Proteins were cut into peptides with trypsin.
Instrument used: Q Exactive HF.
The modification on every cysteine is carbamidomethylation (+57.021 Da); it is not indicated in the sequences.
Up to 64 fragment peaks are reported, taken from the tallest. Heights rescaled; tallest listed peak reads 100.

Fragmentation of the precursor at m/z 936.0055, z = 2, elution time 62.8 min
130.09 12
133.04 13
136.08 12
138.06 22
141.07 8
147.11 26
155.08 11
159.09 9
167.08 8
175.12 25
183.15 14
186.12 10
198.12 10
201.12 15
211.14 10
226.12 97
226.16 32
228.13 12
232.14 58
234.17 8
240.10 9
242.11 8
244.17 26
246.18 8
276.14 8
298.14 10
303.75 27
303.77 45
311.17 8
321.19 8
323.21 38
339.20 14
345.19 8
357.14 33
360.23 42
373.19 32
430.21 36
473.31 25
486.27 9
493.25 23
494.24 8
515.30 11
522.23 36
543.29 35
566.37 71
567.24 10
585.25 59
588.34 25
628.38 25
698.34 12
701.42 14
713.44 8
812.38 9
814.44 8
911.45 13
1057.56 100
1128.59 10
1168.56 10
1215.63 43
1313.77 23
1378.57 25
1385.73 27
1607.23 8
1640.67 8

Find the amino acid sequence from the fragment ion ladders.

With a charge of 2+, the precursor at m/z 936.0055 amounts to 1869.996 Da as a neutral molecule.

y series, C-terminal end first, starting from the mass of water plus a proton (19.018):
y1 147.11: +128.09 = K
y2 246.18: +99.07 = V
y3 360.23: +114.05 = N
y4 473.31: +113.08 = L/I
y5 588.34: +115.03 = D
y6 701.42: +113.08 = L/I
y 1057.56: +356.14 = an unresolved gap
y 1128.59: +71.03 = A
y 1215.63: +87.04 = S
y 1385.73: +170.10 = a gap (could be A + V, or G + L/I, in either order)
Gap between the last y ion and the whole peptide (MH+): 485.27 = an unresolved gap

b series | from N-terminus | start H+ (1.007):
b2 211.14: +210.13 = a gap (could be L/I + P, in either order)
b3 339.20: +128.06 = Q
b4 486.27: +147.07 = F
b5 543.29: +57.02 = G

Joining the ladders at b 543.29 and y 1215.63: 113.09 = L/I

Together the steps give (210.13 Da)QFGLSA(356.14 Da)LDLNVK, with each open stretch written as its mass. I and L are not distinguished.

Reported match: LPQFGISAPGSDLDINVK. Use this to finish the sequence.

LP weighs 210.137, for the gap of 210.13.
PGSD weighs 356.133, for the gap of 356.14.
The whole peptide comes to 1869.984 Da, against 1869.996 measured.

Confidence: 99%
Matched peaks: y1 147.11, y2 246.18, y3 360.23, y4 473.31, y5 588.34, y6 701.42, y10 1057.56, y11 1128.59, y12 1215.63, y14 1385.73, b2 211.14, b3 339.20, b4 486.27, b5 543.29, y1-NH3 130.09, b3-H2O 321.19, a2 183.15, a5 515.30, int APG 226.12, int PGS 242.11, int PGSD 357.14, int PQF 373.19, int PQFG 430.21, int PGSDLD 585.25